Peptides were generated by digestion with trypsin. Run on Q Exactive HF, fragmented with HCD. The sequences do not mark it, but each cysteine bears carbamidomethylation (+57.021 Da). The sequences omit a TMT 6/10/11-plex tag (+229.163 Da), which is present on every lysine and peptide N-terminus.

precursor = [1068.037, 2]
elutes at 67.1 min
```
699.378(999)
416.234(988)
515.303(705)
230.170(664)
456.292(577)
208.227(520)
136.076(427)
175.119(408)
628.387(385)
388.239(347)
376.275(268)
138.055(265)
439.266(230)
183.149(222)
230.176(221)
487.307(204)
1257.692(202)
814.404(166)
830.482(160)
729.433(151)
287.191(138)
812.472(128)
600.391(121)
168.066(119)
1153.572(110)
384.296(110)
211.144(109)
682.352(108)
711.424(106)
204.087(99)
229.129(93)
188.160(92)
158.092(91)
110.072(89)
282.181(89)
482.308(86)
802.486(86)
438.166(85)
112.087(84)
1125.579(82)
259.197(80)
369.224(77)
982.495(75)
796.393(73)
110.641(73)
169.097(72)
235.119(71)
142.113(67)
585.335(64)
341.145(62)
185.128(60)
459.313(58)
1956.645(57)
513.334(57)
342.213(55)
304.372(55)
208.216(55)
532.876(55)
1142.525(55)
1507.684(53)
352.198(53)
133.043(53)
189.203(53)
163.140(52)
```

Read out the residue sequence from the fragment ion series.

Precursor record: m/z 1068.037 | charge 2+ | neutral mass 2134.059 Da.

In the y series, reading runs from the C-terminus and begins at water plus a proton (19.018):
y1 175.119: +156.101 = R
y ion 456.292: +281.173 = residues not identified by this step
y ion 585.335: +129.043 = E
y ion 699.378: +114.043 = N
y ion 814.404: +115.026 = a mass that would fit D
y ion 982.495: +168.091 = a gap, perhaps A + P
y ion 1142.525: +160.030 = C(+57.02)
y ion 1507.684: +365.159 = residues not identified by this step
Whole peptide (MH+) minus the last y ion: 627.38 = residues not identified by this step

The b-ion series, read from the N-terminus, with a start of 1.007 (one proton):
b1 287.191: +286.184 = G with the terminal +229.16
b2 416.234: +129.043 = E
b3 515.303: +99.069 = V
b4 628.387: +113.084 = L/I
b5 729.433: +101.046 = T
b6 830.482: +101.049 = T
b8 1153.572: +323.090 = a gap, perhaps C(+57.02) + Y

Across the two ladders, b 830.482 to the complement of y 1142.525: 163.07 = Y

These singly charged ions give only part of the sequence: GEVLTTYC{168.091}{115.026}NE{281.173}R. Mass does not tell L from I, so L stands for either.

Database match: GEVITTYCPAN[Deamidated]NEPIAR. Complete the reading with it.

PA weighs 168.090, for the gap of 168.091.
N[Deamidated] weighs 115.027, for the gap of 115.026.
PIA weighs 281.174, for the gap of 281.173.
The peptide's calculated mass is 2134.057 Da.

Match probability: 99%
Annotated peaks: y6 (699.378); b2 (416.234); b3 (515.303); whole tag (230.170); y4 (456.292); imm. Y (136.076); y1 (175.119); b4 (628.387); a2 (388.239); y4-NH3 (439.266); internal PI-CO (183.149); a3 (487.307); y7 (814.404); b6 (830.482); b5 (729.433); b1 (287.191); b6-H2O (812.472); a4 (600.391); b8 (1153.572); internal PI (211.144); y6-NH3 (682.352); b5-H2O (711.424); y2-NH3 (229.129); y1-NH3 (158.092); internal PIA (282.181); a6 (802.486); imm. R-NH3 (112.087); a8 (1125.579); a1 (259.197); y9 (982.495); y7-H2O (796.393); internal PA (169.097); y5 (585.335); internal NEP (341.145); internal IA (185.128); y3-NH3 (342.213); y10 (1142.525); y13 (1507.684); imm. C(cam) (133.043)